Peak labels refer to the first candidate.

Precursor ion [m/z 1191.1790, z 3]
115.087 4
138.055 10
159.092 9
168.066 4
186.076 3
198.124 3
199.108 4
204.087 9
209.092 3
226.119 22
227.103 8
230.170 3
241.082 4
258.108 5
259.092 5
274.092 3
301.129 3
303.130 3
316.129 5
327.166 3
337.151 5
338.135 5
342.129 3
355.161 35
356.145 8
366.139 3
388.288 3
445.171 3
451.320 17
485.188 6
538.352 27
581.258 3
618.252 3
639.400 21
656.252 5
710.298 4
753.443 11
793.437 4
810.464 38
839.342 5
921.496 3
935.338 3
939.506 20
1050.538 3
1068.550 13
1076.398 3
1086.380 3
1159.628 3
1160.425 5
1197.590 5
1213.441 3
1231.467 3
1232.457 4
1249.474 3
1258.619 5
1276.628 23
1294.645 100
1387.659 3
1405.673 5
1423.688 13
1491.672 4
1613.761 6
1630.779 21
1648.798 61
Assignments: y(1) +K(+304.21) 451.320; y(2) +S 538.352; y(3) +T 639.400; y(4) +N 753.443; y(5) +G 810.464; y(6) +E 939.506; y(7) +E 1068.550; y(8) +E 1197.590; y(9) +P 1294.645; y(10) +E 1423.688; y(12) +PQ 1648.798; b(3) +TSN 303.130; b(5) +WE 618.252; b(8) +DDS 935.338; b(11) +WGA 1249.474; y(5)-NH3 793.437; y(6)-H2O 921.496; y(7)-H2O 1050.538; y(9)-H2O 1276.628; y(10)-H2O 1405.673; y(12)-H2O 1630.779; b(10)-H2O 1160.425; b(11)-H2O 1231.467; b(11)-NH3 1232.457; int. PQ-CO 198.124; int. EP-CO 199.108; int. EP-H2O 209.092; int. PQ 226.119; int. EP 227.103; int. EE-H2O 241.082; int. QE 258.108; int. EE 259.092; int. NW 301.129; int. WE 316.129; int. EPQ-H2O 337.151; int. EPE-H2O 338.135; int. EPQ 355.161; int. EPE 356.145; int. WEE 445.171; int. EPEE 485.188; int. PQEPE 581.258; int. PEEEGN 656.252; int. PQEPEE 710.298; imm(W) 159.092
Candidate: TSNWEDDSWGAWEETEPQEPEEEGNTSK(+304.21)
P(correct): 0.99
Also possible: nothing close
Monoisotopic mass: 3570.5144 Da
Precursor mass error: +0.2 ppm
Share of listed intensity explained: 87%
Bonds covered: 15 of 27
Measured neutral mass: 3570.515 Da
Residues the ladder does not order: T1-N3, W4-E5, D6-S8, W9-A11, W12-E16, P17-Q18

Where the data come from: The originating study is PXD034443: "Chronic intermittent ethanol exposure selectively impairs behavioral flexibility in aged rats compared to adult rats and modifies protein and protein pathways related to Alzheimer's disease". Taxon: Rattus norvegicus. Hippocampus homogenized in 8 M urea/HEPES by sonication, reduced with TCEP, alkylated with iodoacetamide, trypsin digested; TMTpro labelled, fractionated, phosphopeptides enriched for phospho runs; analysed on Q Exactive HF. The digesting enzyme was trypsin. The mass spectrometer used for acquisition was Q Exactive HF.